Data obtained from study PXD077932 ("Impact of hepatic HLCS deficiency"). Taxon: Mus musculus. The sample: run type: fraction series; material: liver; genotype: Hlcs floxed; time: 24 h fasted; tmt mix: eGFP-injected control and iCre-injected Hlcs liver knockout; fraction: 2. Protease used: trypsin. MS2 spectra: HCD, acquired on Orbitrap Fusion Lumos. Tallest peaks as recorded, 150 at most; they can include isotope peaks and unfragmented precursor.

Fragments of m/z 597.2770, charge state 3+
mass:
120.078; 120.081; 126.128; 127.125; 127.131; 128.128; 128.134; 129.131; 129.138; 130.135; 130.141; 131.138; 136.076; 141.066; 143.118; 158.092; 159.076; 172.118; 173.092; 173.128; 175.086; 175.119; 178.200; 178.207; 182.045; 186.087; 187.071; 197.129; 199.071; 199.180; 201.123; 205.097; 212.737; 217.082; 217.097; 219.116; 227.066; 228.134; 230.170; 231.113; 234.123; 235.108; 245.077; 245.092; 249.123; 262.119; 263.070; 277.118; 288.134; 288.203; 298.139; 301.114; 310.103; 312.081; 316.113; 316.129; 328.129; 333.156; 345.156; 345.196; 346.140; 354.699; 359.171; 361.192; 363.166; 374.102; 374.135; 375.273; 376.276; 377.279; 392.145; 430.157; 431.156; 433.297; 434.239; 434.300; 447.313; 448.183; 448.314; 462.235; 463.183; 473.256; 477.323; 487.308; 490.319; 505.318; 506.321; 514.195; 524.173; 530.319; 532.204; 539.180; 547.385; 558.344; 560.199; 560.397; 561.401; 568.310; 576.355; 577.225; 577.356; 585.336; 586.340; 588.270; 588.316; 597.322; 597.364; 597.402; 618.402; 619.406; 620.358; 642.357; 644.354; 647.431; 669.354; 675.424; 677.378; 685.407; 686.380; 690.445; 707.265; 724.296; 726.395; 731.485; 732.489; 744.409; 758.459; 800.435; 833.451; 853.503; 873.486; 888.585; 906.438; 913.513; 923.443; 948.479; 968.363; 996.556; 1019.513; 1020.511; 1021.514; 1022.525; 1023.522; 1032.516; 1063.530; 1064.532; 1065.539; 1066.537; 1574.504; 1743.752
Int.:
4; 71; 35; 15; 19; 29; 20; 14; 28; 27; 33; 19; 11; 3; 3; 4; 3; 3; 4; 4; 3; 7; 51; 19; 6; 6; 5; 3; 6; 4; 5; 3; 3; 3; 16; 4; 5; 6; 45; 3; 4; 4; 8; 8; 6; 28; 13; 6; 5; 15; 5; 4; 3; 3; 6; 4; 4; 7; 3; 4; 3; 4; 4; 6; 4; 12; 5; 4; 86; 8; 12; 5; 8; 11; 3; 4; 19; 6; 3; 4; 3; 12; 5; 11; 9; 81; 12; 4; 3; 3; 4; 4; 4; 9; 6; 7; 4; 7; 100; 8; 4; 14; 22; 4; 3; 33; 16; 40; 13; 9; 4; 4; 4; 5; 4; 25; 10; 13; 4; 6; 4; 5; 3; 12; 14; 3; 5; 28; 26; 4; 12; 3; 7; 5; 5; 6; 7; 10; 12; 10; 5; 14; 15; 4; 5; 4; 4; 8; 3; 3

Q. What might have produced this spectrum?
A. FNADEFEDM(ox)VAEK(tmt) (0.99)

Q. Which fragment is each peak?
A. 120.081 imm. F, 126.128 reporter ion, 127.125 reporter ion, 127.131 reporter ion, 128.128 reporter ion, 128.134 reporter ion, 129.131 reporter ion, 129.138 reporter ion, 130.135 reporter ion, 130.141 reporter ion, 131.138 reporter ion, 158.092 NA-CO internal, 159.076 AD-CO internal, 186.087 NA internal, 187.071 AD internal, 217.082 DE-CO internal, 227.066 DE-H2O internal, 230.170 whole tag, 234.123 a2+, 245.077 DE internal, 245.092 b2-NH3+, 249.123 EF-CO internal, 262.119 b2+, 263.070 DM(ox) internal, 277.118 EF internal, 301.114 NAD internal, 316.113 ADE internal, 316.129 b3-NH3+, 333.156 b3+, 374.135 DEF-H2O internal, 376.276 y1+, 377.279 y1+ 13C, 392.145 DEF internal, 430.157 NADE internal, 431.156 b4-NH3+, 448.183 b4+, 463.183 ADEF internal, 487.308 y2-H2O+, 505.318 y2+, 506.321 y2+ 13C, 539.180 FEDM(ox) internal, 558.344 y3-H2O+, 560.199 b5-NH3+, 576.355 y3+, 577.225 b5+, 577.356 y3+ 13C, 675.424 y4+, 707.265 b6-NH3+, 724.296 b6+, 758.459 y5-CH4SO+, 873.486 y6-CH4SO+, 968.363 b8+, 1066.537 y7+

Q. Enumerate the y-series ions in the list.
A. y1, y2, y3, y4 and y7.

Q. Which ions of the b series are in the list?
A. b2, b3, b4, b5, b6 and b8.